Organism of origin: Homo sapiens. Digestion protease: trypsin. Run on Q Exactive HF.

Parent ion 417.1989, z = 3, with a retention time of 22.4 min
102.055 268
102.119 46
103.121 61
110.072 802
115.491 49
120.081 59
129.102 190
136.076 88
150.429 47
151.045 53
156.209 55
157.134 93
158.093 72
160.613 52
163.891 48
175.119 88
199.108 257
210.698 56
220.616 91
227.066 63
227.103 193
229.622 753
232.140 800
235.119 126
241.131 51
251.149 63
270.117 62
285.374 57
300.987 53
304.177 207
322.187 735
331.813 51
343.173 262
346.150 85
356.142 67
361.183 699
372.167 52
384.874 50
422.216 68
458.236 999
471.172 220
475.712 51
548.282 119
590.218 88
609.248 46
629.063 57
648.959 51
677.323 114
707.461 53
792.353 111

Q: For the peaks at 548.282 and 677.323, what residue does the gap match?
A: The two peaks differ by 129.041; this matches glutamate (E), residue mass 129.043.

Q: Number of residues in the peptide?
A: 11 residues in total.

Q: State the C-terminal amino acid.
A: The residue is arginine (R).

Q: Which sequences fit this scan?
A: ALHPEEDPEGR
Match probability: 99%
Could also be: none

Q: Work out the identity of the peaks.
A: 102.055 -> E immonium | 110.072 -> H immonium | 157.134 -> a2 | 158.093 -> y1-NH3 | 175.119 -> y1 | 199.108 -> int PE-CO | 220.616 -> y4-H2O++ | 227.103 -> int PE | 229.622 -> y4++ | 232.140 -> y2 | 235.119 -> int HP | 251.149 -> int LH | 304.177 -> b3-H2O | 322.187 -> b3 | 343.173 -> y3-H2O | 361.183 -> y3 | 458.236 -> y4 | 471.172 -> int PEED | 548.282 -> b5 | 677.323 -> b6 | 792.353 -> b7

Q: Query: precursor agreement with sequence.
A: Calc. m/z 417.1984, error +1.1 ppm.

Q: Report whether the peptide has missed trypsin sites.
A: None present.

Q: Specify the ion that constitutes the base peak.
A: What appears at m/z 458.236 is y4, namely the last 4 residues (PEGR), charge 1+.